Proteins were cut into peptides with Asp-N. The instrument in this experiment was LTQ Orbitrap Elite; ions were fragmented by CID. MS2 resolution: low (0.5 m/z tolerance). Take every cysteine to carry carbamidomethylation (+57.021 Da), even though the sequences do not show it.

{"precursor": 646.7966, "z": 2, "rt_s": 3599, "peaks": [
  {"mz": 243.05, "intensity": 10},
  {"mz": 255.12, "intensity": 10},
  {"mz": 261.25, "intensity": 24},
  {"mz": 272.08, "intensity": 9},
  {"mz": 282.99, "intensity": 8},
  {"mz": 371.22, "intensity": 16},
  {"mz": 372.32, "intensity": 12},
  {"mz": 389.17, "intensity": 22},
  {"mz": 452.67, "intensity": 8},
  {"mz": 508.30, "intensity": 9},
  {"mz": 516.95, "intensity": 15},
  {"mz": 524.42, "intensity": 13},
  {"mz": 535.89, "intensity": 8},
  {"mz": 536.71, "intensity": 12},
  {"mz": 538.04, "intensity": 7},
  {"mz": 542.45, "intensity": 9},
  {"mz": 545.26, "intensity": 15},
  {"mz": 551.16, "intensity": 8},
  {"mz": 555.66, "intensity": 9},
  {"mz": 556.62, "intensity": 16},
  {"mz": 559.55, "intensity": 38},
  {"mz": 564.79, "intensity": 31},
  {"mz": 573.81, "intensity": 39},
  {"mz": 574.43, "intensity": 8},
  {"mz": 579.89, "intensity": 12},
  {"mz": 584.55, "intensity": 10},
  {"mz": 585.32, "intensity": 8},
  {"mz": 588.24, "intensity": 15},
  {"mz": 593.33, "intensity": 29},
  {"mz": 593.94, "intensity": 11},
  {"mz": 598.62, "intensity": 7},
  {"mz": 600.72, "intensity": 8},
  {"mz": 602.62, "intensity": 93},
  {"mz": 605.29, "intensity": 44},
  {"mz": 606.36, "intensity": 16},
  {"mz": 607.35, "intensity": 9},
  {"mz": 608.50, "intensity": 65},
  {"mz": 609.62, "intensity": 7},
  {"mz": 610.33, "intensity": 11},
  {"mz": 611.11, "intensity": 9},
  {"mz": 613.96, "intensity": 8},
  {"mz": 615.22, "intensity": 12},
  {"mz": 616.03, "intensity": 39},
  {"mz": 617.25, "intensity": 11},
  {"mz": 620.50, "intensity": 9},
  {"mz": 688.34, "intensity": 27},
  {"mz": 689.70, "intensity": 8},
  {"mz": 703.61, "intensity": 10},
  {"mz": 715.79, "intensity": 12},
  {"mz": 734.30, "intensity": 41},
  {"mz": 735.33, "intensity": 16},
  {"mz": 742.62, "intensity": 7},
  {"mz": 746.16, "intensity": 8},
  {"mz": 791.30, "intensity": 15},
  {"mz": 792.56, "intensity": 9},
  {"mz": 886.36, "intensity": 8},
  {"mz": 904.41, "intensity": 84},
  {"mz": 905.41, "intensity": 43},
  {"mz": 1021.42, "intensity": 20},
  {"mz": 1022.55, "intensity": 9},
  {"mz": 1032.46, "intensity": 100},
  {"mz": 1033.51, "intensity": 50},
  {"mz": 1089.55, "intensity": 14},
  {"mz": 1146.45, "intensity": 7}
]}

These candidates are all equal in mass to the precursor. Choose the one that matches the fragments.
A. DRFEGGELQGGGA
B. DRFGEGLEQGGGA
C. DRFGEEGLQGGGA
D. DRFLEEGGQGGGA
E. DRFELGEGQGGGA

DRFGEEGLQGGGA, choice C. Totals of matched b and y ions: 16 for A, 15 for B, 18 for C, 13 for D and 13 for E.

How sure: secure, 99%
Ions assigned:
  261.25 y4
  389.17 y5
  688.34 y8
  1021.42 y11
  272.08 b2
  605.29 b5
  734.30 b6
  791.30 b7
  904.41 b8
  452.67 b8²⁺
  1032.46 b9
  1089.55 b10
  545.26 b10²⁺
  1146.45 b11
  573.81 b11²⁺
  243.05 y4-H2O
  371.22 y5-H2O
  255.12 b2-NH3
  588.24 b5-NH3
  886.36 b8-H2O
  606.36 b5+i
  735.33 b6+i
  905.41 b8+i
  1022.55 y11+i
  1033.51 b9+i